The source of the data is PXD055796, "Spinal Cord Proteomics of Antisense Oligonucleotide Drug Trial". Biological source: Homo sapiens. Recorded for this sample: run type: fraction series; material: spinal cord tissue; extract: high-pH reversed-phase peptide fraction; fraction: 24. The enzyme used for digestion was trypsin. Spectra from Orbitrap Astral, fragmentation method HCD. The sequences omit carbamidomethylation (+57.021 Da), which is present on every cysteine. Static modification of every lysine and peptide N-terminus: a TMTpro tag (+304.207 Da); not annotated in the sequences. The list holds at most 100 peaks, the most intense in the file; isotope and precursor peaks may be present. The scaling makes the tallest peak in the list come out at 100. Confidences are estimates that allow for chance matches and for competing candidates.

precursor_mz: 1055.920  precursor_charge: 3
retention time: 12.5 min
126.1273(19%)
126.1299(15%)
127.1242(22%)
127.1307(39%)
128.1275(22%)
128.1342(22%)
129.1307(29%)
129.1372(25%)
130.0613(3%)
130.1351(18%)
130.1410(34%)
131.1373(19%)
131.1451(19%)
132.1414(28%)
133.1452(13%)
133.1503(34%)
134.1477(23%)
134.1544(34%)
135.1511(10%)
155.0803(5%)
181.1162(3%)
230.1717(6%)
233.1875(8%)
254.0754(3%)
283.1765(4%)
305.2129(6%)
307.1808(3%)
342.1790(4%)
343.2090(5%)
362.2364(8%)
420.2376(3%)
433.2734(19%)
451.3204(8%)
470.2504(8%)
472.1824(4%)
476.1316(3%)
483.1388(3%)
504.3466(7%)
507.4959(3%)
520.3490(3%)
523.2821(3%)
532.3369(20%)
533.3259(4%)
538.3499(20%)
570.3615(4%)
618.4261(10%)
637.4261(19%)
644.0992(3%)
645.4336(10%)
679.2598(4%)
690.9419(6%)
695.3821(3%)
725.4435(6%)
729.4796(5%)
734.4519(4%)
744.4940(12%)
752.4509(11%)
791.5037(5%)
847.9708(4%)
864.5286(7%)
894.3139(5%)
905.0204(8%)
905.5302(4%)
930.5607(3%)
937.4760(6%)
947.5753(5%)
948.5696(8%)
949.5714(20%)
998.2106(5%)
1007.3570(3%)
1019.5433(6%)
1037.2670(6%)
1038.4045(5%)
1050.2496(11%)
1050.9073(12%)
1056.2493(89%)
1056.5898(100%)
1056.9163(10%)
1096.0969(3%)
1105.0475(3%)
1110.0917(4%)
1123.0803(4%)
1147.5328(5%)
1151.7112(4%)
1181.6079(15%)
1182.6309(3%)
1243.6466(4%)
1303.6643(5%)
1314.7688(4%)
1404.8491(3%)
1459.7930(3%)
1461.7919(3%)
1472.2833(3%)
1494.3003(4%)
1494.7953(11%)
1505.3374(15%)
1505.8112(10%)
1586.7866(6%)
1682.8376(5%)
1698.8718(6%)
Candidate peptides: {"GAVLVCDMSSNFLSKPVDVSK": "99%"}
Intensity explained: 56% | Bond coverage: 14 of 20 | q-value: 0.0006 | Source protein: Phosphoserine aminotransferase (PSAT1, Q9Y617) | Position in protein: 170-190 | Species: Homo sapiens | Precursor neutral mass: 3164.738 Da | Stretches of unproven order: C6-D7, M8-N11, F12-L13, P16-V17
Peak assignments: 451.32 y_1+ +K, 538.35 y_2+ +S, 637.43 y_3+ +V, 752.45 y_4+ +D, 948.57 y_6+ +PV, 690.94 y_7++ +K, 734.45 y_8++ +S, 864.53 y_10++ +FL, 362.24 b_1+ +G, 433.27 b_2+ +A, 532.34 b_3+ +V, 645.43 b_4+ +L, 744.49 b_5+ +V, 1019.54 b_7+ +CD, 1698.87 b_13+, 520.35 y_2-H2O+, 930.56 y_6-H2O+, 725.44 y_8-H2O++, 504.35 a_3+, 1050.25 p-NH3+++, 305.21 intact tag, 126.13 tag reporter, 126.13 tag reporter, 127.12 tag reporter, 127.13 tag reporter, 128.13 tag reporter, 128.13 tag reporter, 129.13 tag reporter, 129.14 tag reporter, 130.14 tag reporter, 130.14 tag reporter, 131.14 tag reporter, 131.15 tag reporter, 132.14 tag reporter, 133.15 tag reporter, 133.15 tag reporter, 134.15 tag reporter, 134.15 tag reporter, 135.15 tag reporter